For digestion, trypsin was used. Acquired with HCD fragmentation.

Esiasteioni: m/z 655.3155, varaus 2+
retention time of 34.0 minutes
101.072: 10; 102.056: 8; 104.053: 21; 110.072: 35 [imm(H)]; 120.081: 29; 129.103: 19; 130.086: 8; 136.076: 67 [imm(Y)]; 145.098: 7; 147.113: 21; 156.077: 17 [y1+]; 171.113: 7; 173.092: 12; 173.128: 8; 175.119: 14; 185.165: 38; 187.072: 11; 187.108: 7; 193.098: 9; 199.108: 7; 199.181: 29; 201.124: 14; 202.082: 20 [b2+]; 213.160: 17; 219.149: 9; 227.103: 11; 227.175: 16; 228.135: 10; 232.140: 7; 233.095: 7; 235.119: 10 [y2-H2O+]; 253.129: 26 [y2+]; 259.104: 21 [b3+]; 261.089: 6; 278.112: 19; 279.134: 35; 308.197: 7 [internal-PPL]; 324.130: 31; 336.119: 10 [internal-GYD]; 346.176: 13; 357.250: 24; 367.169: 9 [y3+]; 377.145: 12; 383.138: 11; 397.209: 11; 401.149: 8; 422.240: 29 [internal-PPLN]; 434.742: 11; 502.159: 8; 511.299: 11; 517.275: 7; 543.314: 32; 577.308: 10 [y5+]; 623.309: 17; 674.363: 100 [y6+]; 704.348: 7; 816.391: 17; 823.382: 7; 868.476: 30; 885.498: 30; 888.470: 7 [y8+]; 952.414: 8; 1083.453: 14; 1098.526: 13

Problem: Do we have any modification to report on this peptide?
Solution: No modification to report.

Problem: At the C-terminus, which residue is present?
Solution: H, that is, histidine.

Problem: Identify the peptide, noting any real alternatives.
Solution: {"SNGYDVPPLNPH": "99%"}

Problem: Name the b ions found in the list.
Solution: b2 and b3.

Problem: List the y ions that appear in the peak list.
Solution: y1, y2, y3, y5, y6 and y8.

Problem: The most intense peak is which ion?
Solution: The peak at m/z 674.363 is assigned to y6+, which represents the last 6 residues (PPLNPH), charge 1+.

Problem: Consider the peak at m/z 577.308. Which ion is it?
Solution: m/z 577.308 represents y5+, namely the last 5 residues (PLNPH), charge 1+.